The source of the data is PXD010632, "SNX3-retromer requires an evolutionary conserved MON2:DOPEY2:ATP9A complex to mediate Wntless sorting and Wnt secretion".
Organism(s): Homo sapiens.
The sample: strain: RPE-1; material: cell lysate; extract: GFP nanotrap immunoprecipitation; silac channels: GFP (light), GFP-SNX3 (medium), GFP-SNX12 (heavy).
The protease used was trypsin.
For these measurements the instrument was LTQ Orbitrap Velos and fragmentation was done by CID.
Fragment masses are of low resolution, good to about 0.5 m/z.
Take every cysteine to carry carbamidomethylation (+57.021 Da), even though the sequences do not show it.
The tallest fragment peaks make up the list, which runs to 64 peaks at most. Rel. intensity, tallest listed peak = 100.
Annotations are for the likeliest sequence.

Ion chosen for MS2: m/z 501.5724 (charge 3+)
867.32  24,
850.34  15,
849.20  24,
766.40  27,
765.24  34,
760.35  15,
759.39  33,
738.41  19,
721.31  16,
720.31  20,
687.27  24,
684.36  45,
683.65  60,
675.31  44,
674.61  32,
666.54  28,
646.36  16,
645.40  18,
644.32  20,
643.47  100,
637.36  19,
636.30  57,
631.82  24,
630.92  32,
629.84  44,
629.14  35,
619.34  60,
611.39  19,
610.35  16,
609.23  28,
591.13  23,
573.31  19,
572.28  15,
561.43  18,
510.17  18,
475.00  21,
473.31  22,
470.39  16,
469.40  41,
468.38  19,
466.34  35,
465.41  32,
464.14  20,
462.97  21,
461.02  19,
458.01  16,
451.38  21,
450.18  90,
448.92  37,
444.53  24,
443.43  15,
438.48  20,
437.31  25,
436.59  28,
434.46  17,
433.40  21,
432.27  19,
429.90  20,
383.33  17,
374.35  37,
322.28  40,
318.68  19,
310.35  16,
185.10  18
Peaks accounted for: y1 +R[Label:13C(6)15N(4)] (185.10), y2 +H (322.28), y3 +Q (450.18), y4 +W (636.30), y4++ (318.68), y5 +E (765.24), y5++ (383.33), y9++ (619.34), y10++ +E (683.65), b4 (510.17), b5 +V (609.23), b7 +EE (867.32), b9++ +WQ (591.13), b6-H2O (720.31), y4 M+1 (637.36)
Rank 1: K[Label:13C(6)15N(2)]EDEVEEWQHR[Label:13C(6)15N(4)]
Posterior probability: 99%
Modified residues: a heavy SILAC label on K1 and a heavy SILAC label on R11 | Elemental formula: C51[13C]12H93N13[15N]6O23 | Calculated monoisotopic mass: 1501.6916 Da | Precursor mass error: +2.5 ppm | Protein: Ezrin (EZR, P15311) | Location: 438-448 | Organism: Homo sapiens